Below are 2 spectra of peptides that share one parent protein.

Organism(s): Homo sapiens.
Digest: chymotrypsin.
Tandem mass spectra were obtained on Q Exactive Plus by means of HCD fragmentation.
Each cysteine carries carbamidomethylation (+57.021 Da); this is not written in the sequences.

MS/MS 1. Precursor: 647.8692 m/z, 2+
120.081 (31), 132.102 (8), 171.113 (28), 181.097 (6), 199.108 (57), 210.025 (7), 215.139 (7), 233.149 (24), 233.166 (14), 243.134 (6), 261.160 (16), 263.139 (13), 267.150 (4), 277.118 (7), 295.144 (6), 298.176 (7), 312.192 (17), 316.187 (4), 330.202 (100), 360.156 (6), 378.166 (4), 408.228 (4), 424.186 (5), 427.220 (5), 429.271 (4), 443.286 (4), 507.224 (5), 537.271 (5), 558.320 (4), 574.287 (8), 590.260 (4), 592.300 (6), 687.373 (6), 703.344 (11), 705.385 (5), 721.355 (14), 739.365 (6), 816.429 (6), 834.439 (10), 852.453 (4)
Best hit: IFFETTLIPTL
How sure: firm
Annotation:
- immonium F, 120.081
- y1, 132.102
- int. PT-CO, 171.113
- int. PT-H2O, 181.097
- int. PT, 199.108
- y2-H2O, 215.139
- y2, 233.149
- a2, 233.166
- b2, 261.160
- int. FF-CO, 267.150
- int. FE, 277.118
- int. FF, 295.144
- int. TTL-H2O, 298.176
- y3-H2O, 312.192
- int. TTL, 316.187
- y3, 330.202
- int. FET-H2O, 360.156
- int. FET, 378.166
- b3, 408.228
- int. FFE, 424.186
- int. TTLI, 429.271
- y4, 443.286
- b4, 537.271
- b6-H2O, 721.355
- b6, 739.365
- b7-H2O, 834.439
- b7, 852.453

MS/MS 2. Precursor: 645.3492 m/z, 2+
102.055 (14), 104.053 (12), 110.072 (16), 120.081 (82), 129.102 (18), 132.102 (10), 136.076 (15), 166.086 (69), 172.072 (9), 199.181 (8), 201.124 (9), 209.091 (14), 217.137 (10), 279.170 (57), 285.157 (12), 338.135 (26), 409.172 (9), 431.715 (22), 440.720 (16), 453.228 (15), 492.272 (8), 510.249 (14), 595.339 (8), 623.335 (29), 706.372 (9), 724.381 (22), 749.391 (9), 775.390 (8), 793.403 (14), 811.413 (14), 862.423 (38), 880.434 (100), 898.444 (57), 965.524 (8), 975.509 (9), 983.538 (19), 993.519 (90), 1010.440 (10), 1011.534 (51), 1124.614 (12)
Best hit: MIAHGLTSSLLF
How sure: firm
Annotation:
- immonium M, 104.053
- immonium H, 110.072
- immonium F, 120.081
- y1, 166.086
- int. SL, 201.124
- a2, 217.137
- y2, 279.170
- b9-H2O++, 440.720
- b4, 453.228
- b5, 510.249
- a6, 595.339
- b6, 623.335
- b7-H2O, 706.372
- b7, 724.381
- b8-H2O, 793.403
- b8, 811.413
- b9-H2O, 880.434
- b9, 898.444
- a10, 983.538
- b10-H2O, 993.519
- b10, 1011.534
- b11, 1124.614

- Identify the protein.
  NADH-ubiquinone oxidoreductase chain 4 (MT-ND4, P03905).

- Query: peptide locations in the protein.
  IFFETTLIPTL (120-130), MIAHGLTSSLLF (316-327).

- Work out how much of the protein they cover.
  covered=23; length=459 residues; coverage=5%